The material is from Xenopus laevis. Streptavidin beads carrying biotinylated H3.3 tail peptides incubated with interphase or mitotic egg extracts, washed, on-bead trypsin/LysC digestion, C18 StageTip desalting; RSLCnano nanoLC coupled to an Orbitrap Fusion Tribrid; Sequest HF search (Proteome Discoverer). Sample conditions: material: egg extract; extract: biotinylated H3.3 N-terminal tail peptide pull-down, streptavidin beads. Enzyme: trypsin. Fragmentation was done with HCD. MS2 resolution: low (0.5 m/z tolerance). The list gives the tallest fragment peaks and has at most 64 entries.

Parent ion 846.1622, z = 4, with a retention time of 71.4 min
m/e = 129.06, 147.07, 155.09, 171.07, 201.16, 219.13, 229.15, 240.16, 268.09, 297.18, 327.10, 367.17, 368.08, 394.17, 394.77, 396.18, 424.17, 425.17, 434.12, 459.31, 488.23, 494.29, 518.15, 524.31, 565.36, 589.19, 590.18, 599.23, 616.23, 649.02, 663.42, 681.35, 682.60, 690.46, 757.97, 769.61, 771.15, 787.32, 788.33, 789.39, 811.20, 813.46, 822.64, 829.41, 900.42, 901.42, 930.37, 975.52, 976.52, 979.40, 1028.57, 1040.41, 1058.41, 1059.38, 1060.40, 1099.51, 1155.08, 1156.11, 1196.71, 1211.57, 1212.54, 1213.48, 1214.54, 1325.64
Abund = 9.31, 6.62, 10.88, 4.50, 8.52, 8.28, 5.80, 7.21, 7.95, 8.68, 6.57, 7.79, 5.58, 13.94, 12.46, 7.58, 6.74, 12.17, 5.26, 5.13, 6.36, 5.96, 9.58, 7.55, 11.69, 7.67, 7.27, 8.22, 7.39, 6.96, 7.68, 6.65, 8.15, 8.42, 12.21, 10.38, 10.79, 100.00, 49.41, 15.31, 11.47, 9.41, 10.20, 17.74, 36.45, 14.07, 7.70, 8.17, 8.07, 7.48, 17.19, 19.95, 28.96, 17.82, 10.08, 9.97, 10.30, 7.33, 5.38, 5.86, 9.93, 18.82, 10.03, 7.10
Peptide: DMTGPGGAAATGAPGIVGGTVGAGSSANAQLPTAGNAEK, confident
Formula: C139H229N43O53S
Calculated monoisotopic mass: 3380.6267 Da
Share of listed intensity explained: 61%
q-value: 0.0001
Measured neutral mass: 3380.620 Da
Fragment ions: 787.32 (y8+); 788.33 (y8+ M+1); 900.42 (y9+); 1058.41 (b13+); 1040.41 (b13-H2O+ or b26-H2O++); 1213.48 (y12+); 1059.38 (b13+ M+1); 829.41 (b10+); 1028.57 (y10+); 901.42 (y9+ M+1); 394.17 (y8++); 811.20 (b10-H2O+ or b20-H2O++); 822.64 (y18++); 1214.54 (y12+ M+1); 1099.51 (y11+); 1212.54 (b15+); 518.15 (y5+); 129.06 (y1-H2O+); 690.46 (y7+); 219.13 (a2+); 930.37 (b11+); 589.19 (y6+); 979.40 (y22++); 616.23 (b7+); 1325.64 (b16+); 147.07 (y1+); 229.15 (b2-H2O+)